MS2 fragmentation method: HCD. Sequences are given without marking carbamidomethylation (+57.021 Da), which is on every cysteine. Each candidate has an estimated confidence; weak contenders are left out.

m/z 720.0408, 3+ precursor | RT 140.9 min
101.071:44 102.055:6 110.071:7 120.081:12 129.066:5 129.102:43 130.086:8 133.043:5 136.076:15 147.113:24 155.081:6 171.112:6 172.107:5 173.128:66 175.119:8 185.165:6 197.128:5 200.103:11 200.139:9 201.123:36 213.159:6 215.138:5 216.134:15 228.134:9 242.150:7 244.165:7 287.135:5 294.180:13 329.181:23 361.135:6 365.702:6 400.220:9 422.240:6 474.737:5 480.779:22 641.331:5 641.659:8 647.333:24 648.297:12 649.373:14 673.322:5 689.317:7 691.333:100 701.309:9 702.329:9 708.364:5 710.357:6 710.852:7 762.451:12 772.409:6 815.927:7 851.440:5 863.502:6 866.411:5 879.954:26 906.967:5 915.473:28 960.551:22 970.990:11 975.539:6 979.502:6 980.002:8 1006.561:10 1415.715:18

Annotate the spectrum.
101.071 immonium Q
102.055 immonium E
120.081 immonium F
129.066 internal-AG
129.102 y1-18
130.086 y1-17
147.113 y1
172.107 internal-QA-28
173.128 a2
197.128 internal-TI-18
200.103 internal-QA
200.139 internal-IN-28
201.123 b2
215.138 internal-TI
216.134 internal-SK
228.134 internal-IN
242.150 internal-LQ
287.135 internal-AGAS
294.180 y2
329.181 b3
400.220 b4
422.240 y3
480.779 y8^2+
649.373 y5
708.364 y12^2+
762.451 y6
772.409 y13^2+
815.927 y14^2+
851.440 y15^2+
863.502 y7
879.954 y16^2+
906.967 y17-17^2+
915.473 y17^2+
960.551 y8
970.990 y18-17^2+
979.502 y18^2+
980.002 y18^2+ isotope
1415.715 y12

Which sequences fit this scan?
SLQAGASKPDENPTINLQFK, secure, 99%

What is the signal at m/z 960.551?
The signal at m/z 960.551 corresponds to y8, namely the last 8 residues (PTINLQFK), charge 1+.

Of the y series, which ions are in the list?
y1, y2, y3, y5, y6, y7, y8, y12, y13, y14, y15, y16, y17 and y18.

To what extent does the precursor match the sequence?
The calculated m/z comes out at 720.0428, for an error of -2.8 ppm.

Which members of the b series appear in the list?
b2, b3 and b4.